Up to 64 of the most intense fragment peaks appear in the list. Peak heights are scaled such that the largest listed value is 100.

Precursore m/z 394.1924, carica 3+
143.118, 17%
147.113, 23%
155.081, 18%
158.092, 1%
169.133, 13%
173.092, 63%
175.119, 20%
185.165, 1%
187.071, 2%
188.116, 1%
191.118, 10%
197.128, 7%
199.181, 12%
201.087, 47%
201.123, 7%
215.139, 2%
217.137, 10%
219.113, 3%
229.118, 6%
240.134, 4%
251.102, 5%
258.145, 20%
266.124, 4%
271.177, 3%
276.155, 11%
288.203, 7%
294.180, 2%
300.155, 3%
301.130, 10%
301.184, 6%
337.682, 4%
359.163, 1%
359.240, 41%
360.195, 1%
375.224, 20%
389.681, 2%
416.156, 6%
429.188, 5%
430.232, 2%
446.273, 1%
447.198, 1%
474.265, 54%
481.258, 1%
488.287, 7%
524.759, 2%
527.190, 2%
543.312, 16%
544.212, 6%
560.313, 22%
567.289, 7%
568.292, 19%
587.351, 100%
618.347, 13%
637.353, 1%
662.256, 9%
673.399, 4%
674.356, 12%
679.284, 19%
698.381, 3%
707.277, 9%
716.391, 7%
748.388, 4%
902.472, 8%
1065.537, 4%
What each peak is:
ion	m/z
y_1	147.11
y_3(2+)	188.12
a_2	251.10
y_2-H2O	258.15
y_2	276.16
y_3	375.22
b_3	416.16
y_8-NH3(2+)	524.76
b_4-NH3	527.19
b_4	544.21
y_5	637.35
a_5	679.28
b_5	707.28
y_6-NH3	748.39
y_7	902.47
y_8	1065.54
Match: N[Deamidated]YHQYVVEK
Confidence in the match: 0.95
Modified residues: deamidation on N1
Precursor mass error: -0.6 ppm
Backbone bonds with an ion: 8 of 8
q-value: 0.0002
Protein: 1-phosphatidylinositol-5-phosphate 4-kinase (ppk-2, Q9BL73)
Residues: 158-166
Neutral mass: 1179.555 Da

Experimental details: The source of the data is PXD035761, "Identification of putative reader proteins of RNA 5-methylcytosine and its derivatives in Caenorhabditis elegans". This sample is of Caenorhabditis elegans origin. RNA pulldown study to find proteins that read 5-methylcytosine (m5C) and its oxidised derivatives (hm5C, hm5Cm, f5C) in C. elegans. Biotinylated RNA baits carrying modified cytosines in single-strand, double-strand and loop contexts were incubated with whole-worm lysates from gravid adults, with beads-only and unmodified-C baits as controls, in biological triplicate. Recorded for this sample: material: whole worm lysate, RNA bait pulldown; time: gravid adult; medium: NGM plates with E. coli HB101. The protease here was trypsin. Instrument of acquisition: Q Exactive. The peak lists were processed by MaxQuant, which moves fragments of known charge to their 1+ m/z.